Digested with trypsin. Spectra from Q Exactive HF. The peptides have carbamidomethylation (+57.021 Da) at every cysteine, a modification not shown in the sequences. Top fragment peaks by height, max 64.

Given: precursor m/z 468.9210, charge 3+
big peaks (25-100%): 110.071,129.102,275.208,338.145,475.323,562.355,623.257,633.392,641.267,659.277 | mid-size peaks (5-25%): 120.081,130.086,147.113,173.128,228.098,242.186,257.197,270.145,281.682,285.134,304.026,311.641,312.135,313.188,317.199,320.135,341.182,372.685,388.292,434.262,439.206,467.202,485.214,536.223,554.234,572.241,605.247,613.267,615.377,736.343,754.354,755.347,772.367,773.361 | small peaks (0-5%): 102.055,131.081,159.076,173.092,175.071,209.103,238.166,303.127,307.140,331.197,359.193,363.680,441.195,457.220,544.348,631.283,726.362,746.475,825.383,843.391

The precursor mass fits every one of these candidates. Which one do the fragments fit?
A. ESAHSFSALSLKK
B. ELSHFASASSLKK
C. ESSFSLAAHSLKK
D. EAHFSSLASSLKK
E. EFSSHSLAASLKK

D
Ion types: b and y; matched: 7 for A, 11 for B, 5 for C, 16 for D and 6 for E.

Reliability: 0.99
Peaks accounted for: a1 = 102.055 | Imm-H = 110.071 | Imm-F = 120.081 | y1-H2O = 129.102 | y1-NH3 = 130.086 | internal AS-CO = 131.081 | y1 = 147.113 | internal AS = 159.076 | a2 = 173.092 | internal SS = 175.071 | internal AH = 209.103 | y4^2 = 238.166 | internal LK = 242.186 | y2-H2O = 257.197 | y2 = 275.208 | y5^2 = 281.682 | internal HF = 285.134 | y6^2 = 317.199 | b3-H2O = 320.135 | b3 = 338.145 | internal SSLA = 359.193 | y3 = 388.292 | a4 = 457.220 | b4-H2O = 467.202 | y4 = 475.323 | b4 = 485.214 | y5-H2O = 544.348 | b5-H2O = 554.234 | y5 = 562.355 | b5 = 572.241 | y6-H2O = 615.377 | a6 = 631.283 | y6 = 633.392 | b6-H2O = 641.267 | b6 = 659.277 | y7 = 746.475 | b7-H2O = 754.354 | b7 = 772.367 | b8-H2O = 825.383 | b8 = 843.391